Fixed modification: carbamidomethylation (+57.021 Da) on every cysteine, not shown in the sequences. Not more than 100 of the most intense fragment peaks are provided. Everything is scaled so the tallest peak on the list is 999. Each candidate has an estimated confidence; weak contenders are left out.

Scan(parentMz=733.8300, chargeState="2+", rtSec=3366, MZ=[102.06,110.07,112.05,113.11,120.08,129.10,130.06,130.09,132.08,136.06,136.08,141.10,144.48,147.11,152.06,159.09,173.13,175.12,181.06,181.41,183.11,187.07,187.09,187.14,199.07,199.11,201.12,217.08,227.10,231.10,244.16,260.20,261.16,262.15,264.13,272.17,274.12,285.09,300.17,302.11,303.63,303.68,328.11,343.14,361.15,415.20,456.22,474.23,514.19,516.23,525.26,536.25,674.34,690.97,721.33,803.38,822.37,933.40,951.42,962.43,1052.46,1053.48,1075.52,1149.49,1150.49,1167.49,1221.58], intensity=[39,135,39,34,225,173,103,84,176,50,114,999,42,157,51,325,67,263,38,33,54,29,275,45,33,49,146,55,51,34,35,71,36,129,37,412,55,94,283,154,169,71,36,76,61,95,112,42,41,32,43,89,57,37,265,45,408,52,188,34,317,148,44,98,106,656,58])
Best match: LWDTETGQ[Deamidated]CISR
Confidence in the match: likely, 65%
Peak assignments: 175.12 (y1+); 262.15 (y2+); 721.33 (y6+); 822.37 (y7+); 951.42 (y8+); 1052.46 (y9+); 1167.49 (y10+); 300.17 (b2+); 415.20 (b3+); 933.40 (y8-H2O+); 1149.49 (y10-H2O+); 272.17 (a2+); 173.13 (IS-CO internal); 183.11 (IS-H2O internal); 187.07 (GQ[Deamidated] internal); 199.07 (DT-H2O internal); 201.12 (IS internal); 217.08 (DT internal); 231.10 (TE internal); 274.12 (WD-CO internal); 302.11 (WD internal); 102.06 (immonium E); 159.09 (immonium W); 1150.49 (y10-H2O+ iso1)

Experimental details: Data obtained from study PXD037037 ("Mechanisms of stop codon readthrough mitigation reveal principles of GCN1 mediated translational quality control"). Organisms in this study: Caenorhabditis elegans and Homo sapiens. Cleaved with trypsin. Run on Q Exactive HF, fragmented with HCD.